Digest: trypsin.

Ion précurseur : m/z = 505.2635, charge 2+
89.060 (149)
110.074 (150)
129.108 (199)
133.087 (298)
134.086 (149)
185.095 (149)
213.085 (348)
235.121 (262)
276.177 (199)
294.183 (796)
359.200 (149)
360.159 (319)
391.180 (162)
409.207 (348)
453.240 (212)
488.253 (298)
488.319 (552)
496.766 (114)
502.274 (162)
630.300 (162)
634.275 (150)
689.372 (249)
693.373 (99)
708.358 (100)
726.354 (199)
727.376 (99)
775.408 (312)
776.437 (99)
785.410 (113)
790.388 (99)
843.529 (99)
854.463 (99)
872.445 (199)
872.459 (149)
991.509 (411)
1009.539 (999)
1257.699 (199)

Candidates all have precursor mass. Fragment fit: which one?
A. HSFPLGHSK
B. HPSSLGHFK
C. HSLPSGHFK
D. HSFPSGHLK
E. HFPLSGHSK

The peptide is HPSSLGHFK (B). The number of matched b and y ions is 1 for A, 5 for B, 3 for C, 1 for D and 1 for E.

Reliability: strong
Peak labels:
294.183,y(2)
775.408,y(7)
488.253,y(4)
235.121,b(2)
391.180,b(4)-H2O
110.074,immonium H
872.459,y(8)
854.463,y(8)-H2O